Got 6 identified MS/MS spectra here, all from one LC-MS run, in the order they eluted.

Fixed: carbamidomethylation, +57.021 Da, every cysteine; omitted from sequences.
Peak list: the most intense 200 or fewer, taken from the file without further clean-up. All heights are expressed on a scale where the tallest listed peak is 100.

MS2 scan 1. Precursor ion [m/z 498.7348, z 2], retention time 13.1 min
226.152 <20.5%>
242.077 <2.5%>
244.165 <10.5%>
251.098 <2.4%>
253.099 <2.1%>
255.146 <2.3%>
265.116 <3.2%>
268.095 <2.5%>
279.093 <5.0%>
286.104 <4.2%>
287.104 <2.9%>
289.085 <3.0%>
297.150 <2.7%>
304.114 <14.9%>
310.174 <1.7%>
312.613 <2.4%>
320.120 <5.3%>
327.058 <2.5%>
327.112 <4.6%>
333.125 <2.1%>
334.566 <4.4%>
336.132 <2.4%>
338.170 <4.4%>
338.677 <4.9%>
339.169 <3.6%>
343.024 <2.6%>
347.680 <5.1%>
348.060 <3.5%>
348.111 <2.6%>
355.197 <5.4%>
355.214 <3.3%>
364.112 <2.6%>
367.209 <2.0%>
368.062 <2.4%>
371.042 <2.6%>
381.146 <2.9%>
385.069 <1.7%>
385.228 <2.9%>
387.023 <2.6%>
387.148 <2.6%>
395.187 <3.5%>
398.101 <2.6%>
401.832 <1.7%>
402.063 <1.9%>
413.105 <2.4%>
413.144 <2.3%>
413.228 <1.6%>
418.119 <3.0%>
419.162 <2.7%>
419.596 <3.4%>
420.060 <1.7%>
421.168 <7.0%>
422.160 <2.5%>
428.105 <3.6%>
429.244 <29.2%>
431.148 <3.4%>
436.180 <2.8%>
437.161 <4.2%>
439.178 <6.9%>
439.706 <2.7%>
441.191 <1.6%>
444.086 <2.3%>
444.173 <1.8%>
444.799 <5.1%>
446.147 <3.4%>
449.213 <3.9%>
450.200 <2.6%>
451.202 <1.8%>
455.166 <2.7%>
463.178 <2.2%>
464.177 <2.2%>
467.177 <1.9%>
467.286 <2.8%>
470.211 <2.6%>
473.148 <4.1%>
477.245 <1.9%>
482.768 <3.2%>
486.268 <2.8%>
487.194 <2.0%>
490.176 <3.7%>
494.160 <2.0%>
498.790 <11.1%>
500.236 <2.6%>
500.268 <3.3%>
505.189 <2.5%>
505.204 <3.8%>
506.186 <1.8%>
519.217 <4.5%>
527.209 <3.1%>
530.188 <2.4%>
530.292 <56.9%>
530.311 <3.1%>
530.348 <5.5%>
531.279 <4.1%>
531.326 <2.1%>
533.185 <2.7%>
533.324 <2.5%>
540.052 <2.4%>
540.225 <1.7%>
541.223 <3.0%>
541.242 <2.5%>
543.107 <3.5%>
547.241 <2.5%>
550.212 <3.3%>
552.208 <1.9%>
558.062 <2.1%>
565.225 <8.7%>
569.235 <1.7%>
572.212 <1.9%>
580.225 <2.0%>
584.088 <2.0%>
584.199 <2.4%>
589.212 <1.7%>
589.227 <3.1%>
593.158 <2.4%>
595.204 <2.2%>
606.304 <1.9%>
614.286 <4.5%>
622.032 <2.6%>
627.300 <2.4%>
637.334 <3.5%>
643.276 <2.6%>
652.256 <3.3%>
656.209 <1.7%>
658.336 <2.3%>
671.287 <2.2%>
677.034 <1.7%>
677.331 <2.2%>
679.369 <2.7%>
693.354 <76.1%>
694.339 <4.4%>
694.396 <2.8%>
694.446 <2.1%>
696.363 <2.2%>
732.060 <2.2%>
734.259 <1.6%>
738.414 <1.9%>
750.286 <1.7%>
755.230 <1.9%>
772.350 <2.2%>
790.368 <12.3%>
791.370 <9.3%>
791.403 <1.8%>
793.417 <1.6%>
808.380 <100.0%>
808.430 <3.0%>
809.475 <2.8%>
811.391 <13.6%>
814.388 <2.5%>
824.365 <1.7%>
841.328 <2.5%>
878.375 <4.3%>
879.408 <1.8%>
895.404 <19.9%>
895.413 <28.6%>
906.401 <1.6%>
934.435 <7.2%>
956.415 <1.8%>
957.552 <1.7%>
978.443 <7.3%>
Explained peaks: 226.15 y2-H2O; 244.17 y2; 265.12 int YT; 286.10 b3-H2O; 304.11 b3; 355.20 y3-NH3; 429.24 y4; 439.18 a4; 450.20 int YTGQ; 467.18 b4; 530.29 y5; 550.21 b5-H2O; 693.35 y6; 790.37 y7-H2O; 791.37 y7-H2O isotope; 808.38 y7; 895.41 y8
Likeliest peptide: TSDYTGQPK
P(correct): 99%
Other contenders: none
Mods: none | Formula: C42H65N11O17 | Theoretical neutral mass: 995.4560 Da | Taxon: Caulobacter vibrioides

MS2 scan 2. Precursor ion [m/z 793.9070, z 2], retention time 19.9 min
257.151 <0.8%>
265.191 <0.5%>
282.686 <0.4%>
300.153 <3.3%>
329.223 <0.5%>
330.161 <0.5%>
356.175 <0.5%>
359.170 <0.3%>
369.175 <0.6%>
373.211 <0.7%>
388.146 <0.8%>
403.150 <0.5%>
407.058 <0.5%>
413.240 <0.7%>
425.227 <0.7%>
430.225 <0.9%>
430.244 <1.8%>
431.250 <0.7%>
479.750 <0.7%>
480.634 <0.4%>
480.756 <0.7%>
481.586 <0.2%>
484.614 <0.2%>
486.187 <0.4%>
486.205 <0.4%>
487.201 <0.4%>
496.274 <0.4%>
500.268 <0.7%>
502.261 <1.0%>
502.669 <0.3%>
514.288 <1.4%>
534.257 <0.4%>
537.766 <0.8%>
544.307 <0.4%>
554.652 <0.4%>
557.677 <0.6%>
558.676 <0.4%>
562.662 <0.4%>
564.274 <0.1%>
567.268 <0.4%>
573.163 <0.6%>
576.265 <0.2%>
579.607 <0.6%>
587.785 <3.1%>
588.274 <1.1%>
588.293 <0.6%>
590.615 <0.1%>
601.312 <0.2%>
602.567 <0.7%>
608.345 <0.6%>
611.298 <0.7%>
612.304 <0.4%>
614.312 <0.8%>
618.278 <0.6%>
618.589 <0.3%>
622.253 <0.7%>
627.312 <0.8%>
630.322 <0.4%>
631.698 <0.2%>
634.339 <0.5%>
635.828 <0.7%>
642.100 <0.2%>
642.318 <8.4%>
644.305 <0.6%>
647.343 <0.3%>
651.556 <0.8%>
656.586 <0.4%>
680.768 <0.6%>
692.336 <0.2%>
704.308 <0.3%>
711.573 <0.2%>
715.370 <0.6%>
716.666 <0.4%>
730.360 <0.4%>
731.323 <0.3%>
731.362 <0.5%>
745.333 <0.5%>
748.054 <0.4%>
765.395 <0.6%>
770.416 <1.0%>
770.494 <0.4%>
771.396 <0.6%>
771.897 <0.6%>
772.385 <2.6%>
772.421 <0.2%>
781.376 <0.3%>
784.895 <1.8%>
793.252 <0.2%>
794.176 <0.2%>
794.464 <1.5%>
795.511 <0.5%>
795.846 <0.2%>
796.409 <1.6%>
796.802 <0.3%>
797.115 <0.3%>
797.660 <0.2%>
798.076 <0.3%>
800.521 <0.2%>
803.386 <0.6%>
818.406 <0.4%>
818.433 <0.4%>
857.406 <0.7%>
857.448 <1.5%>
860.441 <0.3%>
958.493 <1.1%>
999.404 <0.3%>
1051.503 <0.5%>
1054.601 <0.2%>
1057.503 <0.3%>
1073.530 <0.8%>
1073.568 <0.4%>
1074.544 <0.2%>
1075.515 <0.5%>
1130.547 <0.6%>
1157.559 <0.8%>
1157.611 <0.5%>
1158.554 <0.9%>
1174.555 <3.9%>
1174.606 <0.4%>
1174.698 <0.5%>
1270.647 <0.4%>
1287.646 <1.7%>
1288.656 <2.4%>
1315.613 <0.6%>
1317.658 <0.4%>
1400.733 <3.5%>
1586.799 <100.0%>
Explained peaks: 300.15 b3; 373.21 y3; 413.24 b4; 430.24 y4; 431.25 y4 isotope; 479.75 y9++; 496.27 b5-H2O; 514.29 b5; 587.79 y11++; 611.30 b6-H2O; 612.30 b6-H2O isotope; 642.32 y6; 730.36 b7; 765.40 y14++; 770.42 y7; 784.90 p-H2O++; 857.45 y8; 958.49 y9; 1073.53 y10; 1157.56 b11; 1158.55 b11 isotope; 1174.56 y11; 1287.65 y12; 1288.66 y12 isotope; 1315.61 b13; 1400.73 y13; 1586.80 p
Likeliest peptide: GEIITDTSKPDGTPR
P(correct): 99%
Other contenders: none
Mods: none | Formula: C66H111N19O26 | Theoretical neutral mass: 1585.7948 Da | Taxon: Caulobacter vibrioides

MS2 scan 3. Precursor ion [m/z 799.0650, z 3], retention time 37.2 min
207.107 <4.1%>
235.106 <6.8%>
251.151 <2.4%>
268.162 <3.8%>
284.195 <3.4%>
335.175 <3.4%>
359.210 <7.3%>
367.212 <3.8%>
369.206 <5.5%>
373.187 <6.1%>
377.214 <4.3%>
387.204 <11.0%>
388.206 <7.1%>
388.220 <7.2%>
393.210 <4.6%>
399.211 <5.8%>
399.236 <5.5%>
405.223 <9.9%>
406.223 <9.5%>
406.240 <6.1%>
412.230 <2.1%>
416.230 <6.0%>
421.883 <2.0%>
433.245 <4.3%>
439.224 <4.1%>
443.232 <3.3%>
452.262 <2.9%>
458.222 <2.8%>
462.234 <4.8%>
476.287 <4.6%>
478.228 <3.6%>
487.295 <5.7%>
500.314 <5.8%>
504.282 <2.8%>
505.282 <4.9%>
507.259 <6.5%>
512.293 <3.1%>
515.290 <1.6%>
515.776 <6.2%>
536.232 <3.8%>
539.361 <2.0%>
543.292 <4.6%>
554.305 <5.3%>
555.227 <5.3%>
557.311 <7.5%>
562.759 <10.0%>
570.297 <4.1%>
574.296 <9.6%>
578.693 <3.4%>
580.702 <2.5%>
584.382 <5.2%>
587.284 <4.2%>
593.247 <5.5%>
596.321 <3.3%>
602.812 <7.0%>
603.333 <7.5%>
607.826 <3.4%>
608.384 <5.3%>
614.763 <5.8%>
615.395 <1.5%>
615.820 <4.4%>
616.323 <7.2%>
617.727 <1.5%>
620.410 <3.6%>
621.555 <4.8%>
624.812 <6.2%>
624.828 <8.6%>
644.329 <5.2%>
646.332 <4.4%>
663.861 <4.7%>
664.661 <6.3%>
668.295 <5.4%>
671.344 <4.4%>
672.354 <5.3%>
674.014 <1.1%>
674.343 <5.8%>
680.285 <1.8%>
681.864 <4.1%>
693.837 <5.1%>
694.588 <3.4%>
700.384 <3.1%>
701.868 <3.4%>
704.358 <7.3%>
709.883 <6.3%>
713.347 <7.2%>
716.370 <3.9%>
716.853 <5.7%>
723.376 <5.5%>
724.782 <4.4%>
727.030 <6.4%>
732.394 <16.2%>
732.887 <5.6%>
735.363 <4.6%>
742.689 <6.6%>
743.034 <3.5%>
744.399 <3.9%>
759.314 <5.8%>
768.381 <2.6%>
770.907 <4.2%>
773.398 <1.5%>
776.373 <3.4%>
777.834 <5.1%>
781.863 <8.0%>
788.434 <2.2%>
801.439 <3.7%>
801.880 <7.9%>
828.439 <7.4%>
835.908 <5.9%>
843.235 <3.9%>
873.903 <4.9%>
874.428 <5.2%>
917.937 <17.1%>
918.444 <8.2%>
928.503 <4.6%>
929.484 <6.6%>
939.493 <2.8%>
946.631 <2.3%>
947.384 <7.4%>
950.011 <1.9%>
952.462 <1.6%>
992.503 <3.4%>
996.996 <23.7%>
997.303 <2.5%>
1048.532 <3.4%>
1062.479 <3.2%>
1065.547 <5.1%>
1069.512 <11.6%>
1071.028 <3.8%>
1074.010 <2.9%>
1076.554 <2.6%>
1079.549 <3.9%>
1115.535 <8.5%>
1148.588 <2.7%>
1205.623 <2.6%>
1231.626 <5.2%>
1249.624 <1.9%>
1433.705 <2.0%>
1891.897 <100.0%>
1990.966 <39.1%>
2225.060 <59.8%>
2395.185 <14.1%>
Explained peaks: 387.20 b4-H2O; 412.23 y4; 433.25 int VSFV; 476.29 a5; 504.28 b5; 543.29 b6-H2O; 570.30 y6; 671.34 y7; 713.35 y20+++; 716.85 y13++; 735.36 b8; 773.40 y14++; 874.43 y16++; 917.94 y17++; 918.44 y17++ isotope; 1069.51 y20++; 1433.71 b14; 1891.90 y18; 1990.97 y19; 2225.06 y21
Likeliest peptide: AVSFVGSSDIAHYVYQTGTAHGK
P(correct): 90%
Other contenders: none
Mods: none | Formula: C107H159N29O34 | Theoretical neutral mass: 2394.1604 Da | Taxon: Caulobacter vibrioides

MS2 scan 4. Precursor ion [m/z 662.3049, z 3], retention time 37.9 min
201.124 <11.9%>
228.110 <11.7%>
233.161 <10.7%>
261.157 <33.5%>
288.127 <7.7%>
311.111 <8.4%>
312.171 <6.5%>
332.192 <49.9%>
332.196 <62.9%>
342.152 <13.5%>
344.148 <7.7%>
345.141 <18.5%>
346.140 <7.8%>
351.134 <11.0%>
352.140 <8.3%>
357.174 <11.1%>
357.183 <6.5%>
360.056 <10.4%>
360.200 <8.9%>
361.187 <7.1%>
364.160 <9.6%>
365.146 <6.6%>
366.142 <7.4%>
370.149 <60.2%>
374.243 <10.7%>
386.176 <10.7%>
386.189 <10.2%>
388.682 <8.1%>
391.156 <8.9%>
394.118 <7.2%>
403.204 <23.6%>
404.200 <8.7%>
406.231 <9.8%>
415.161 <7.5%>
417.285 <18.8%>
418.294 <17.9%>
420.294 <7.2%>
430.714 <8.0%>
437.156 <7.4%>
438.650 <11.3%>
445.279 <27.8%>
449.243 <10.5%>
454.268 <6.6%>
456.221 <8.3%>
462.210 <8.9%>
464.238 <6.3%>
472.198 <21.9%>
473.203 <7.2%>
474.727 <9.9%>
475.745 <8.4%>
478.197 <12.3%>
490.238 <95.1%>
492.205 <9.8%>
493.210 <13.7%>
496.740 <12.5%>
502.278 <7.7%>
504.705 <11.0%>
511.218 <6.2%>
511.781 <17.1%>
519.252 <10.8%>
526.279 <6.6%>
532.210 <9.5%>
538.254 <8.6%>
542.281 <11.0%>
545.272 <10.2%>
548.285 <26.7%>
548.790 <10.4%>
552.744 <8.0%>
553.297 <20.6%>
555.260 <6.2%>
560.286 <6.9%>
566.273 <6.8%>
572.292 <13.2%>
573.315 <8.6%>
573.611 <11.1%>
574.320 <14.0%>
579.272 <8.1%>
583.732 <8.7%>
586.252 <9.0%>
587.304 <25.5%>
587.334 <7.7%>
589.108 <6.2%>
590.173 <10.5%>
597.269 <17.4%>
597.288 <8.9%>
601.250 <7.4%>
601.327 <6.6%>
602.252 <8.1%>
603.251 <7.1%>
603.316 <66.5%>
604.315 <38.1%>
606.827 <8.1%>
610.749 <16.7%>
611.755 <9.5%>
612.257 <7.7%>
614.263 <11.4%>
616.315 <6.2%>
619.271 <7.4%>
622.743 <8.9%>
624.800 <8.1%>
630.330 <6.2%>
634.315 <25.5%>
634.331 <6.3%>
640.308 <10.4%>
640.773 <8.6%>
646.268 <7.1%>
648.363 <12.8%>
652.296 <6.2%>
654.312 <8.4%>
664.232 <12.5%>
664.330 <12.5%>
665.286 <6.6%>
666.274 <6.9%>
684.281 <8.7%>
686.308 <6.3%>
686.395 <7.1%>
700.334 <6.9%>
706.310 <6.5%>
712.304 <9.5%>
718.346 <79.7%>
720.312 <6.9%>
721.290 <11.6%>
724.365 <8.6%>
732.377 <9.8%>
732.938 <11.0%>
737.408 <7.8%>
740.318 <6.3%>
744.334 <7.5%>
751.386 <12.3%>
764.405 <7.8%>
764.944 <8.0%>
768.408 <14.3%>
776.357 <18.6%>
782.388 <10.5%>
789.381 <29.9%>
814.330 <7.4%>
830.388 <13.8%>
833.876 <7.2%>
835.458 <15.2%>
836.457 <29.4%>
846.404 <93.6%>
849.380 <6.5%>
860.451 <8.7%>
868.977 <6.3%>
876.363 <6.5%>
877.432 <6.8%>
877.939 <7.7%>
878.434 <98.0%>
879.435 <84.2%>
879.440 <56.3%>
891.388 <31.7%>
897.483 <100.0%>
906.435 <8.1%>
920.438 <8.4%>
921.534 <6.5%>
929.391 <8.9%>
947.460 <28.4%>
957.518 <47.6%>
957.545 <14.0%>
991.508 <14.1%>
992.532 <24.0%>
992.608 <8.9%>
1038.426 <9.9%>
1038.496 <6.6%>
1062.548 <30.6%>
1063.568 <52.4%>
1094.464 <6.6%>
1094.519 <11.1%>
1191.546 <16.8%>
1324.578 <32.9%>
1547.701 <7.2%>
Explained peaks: 345.14 int TGAD; 357.17 int QDI; 386.18 y3-NH3; 386.19 y7-H2O++; 403.20 y3; 490.24 y4; 603.32 y5; 604.32 y5 isotope; 700.33 y6-H2O; 718.35 y6; 776.36 b7; 789.38 y7; 846.40 y8; 891.39 b8; 947.46 y9; 1094.52 y10; 1191.55 y11-H2O; 1547.70 y14-H2O
Likeliest peptide: NASFQDIDFTGADISNNR
P(correct): 99%
Other contenders: none
Mods: none | Formula: C83H125N25O32 | Theoretical neutral mass: 1983.8922 Da | Taxon: Caulobacter vibrioides

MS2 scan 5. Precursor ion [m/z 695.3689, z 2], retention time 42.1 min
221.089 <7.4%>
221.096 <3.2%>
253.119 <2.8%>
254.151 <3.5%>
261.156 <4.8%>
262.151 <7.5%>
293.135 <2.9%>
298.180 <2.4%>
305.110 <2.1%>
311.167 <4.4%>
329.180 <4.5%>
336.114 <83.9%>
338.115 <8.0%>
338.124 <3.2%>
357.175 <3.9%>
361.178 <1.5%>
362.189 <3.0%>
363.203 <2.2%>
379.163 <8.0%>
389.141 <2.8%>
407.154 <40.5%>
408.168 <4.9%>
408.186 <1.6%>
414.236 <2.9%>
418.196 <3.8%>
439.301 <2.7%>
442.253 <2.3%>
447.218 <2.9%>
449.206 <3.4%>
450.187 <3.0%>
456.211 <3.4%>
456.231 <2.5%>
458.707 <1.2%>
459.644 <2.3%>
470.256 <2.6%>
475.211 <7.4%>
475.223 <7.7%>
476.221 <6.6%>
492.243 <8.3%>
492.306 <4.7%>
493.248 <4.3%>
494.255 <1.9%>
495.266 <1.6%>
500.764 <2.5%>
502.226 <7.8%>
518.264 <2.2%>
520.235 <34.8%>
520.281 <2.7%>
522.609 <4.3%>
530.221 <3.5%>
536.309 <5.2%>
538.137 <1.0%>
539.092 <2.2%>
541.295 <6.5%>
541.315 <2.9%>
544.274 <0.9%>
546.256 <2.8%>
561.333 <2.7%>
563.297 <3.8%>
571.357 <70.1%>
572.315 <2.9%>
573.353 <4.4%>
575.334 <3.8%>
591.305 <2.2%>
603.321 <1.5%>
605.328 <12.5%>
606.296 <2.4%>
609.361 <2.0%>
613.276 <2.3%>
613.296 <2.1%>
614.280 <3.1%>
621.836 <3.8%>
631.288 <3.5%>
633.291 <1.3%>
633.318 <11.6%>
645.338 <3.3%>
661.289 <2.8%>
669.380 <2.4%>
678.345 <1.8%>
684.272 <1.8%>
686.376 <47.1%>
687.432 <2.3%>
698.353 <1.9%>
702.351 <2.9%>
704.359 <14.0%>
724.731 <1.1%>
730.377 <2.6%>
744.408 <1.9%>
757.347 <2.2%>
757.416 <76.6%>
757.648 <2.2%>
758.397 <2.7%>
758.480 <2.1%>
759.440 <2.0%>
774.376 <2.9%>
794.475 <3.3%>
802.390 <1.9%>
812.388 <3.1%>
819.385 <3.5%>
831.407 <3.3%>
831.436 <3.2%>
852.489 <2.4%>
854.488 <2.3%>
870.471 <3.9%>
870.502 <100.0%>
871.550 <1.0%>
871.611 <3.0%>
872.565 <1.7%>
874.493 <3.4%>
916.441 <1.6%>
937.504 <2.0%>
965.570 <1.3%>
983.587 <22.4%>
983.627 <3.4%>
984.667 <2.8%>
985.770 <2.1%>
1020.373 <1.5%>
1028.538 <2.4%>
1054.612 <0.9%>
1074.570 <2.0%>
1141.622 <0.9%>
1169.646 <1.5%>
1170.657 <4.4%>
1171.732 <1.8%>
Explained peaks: 221.09 b2; 262.15 y2; 336.11 b3; 389.14 b4-H2O; 407.15 b4; 492.24 a5; 492.31 y9++; 493.25 a5 isotope; 494.26 a5 2nd isotope; 502.23 b5-H2O; 520.24 b5; 571.36 y5; 605.33 a6; 633.32 b6; 686.38 y6; 704.36 b7; 757.42 y7; 819.39 b8; 852.49 y8-H2O; 870.50 y8; 916.44 b9; 965.57 y9-H2O; 983.59 y9; 1054.61 y10; 1169.65 y11
Likeliest peptide: GYDAILADPVLSR
P(correct): 99%
Other contenders: none
Mods: none | Formula: C62H100N16O20 | Theoretical neutral mass: 1388.7300 Da | Taxon: Caulobacter vibrioides

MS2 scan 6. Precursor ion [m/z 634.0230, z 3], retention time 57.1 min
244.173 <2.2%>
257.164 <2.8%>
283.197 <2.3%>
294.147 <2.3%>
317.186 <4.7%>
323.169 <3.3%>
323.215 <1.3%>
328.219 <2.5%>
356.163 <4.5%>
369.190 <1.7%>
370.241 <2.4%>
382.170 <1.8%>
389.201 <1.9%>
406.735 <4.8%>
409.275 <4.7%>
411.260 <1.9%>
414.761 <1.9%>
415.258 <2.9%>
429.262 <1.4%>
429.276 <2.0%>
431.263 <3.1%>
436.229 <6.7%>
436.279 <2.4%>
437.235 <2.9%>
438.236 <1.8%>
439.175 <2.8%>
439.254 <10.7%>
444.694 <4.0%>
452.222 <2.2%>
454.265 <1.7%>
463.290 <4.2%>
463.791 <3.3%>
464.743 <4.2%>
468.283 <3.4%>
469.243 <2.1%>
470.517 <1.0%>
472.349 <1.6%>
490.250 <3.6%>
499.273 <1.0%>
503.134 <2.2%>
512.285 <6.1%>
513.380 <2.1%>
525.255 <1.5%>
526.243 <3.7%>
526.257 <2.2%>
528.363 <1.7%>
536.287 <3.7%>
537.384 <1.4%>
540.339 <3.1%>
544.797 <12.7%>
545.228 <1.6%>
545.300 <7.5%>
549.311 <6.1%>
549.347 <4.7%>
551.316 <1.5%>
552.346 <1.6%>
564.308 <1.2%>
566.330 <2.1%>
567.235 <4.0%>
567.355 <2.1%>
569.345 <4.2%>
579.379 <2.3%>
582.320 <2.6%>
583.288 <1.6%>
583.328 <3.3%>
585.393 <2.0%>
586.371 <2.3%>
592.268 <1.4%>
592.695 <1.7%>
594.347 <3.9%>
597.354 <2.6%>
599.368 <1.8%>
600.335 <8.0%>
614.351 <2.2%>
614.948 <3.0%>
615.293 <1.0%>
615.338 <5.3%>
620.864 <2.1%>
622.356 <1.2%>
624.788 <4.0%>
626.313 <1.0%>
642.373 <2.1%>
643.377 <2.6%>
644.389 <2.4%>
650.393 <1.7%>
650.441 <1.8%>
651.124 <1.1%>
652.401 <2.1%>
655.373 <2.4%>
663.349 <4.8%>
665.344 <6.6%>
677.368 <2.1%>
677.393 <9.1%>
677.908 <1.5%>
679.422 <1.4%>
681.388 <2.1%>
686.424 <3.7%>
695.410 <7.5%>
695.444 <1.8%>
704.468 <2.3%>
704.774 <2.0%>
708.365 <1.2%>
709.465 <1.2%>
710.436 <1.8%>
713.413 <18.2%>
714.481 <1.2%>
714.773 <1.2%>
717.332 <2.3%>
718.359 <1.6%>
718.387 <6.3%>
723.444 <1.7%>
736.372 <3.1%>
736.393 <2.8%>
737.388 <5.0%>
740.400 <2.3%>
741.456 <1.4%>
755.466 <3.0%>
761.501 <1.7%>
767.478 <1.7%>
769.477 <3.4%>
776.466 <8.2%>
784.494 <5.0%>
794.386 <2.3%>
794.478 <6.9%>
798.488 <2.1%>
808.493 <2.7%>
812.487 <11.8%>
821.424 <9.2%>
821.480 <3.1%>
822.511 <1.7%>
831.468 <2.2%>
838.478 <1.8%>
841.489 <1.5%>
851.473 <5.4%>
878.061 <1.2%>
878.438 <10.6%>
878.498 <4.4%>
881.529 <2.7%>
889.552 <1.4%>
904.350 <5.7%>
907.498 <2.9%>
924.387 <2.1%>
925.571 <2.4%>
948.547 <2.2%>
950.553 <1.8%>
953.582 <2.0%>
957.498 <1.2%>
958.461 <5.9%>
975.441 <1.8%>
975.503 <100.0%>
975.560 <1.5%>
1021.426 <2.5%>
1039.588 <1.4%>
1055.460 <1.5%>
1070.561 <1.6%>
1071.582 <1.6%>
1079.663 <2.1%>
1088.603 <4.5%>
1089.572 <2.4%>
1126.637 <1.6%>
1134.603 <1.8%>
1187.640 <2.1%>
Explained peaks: 436.23 y4; 437.24 y4 isotope; 469.24 b6-H2O; 536.29 y11-NH3++; 544.80 y11++; 545.30 y11++ isotope; 549.31 y5; 582.32 b7-H2O; 600.34 b7; 663.35 y6; 695.41 b8-H2O; 713.41 b8; 784.49 a9; 794.48 b9-H2O; 812.49 b9; 821.42 y8; 878.44 y9; 925.57 b10; 957.50 y10-H2O; 958.46 y10-NH3; 975.50 y10; 1070.56 y11-H2O; 1079.66 b12; 1088.60 y11; 1187.64 y12
Likeliest peptide: AGGVTTLLVLPGSANLFGGR
P(correct): 90%
Other contenders: none
Mods: none | Formula: C85H142N24O25 | Theoretical neutral mass: 1899.0578 Da | Taxon: Caulobacter vibrioides

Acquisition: The sample material stems from Caulobacter vibrioides NA1000. Sample conditions: strain: NA1000; medium: PYE. Proteolysis: trypsin. The mass spectrometer used for acquisition was timsTOF Pro.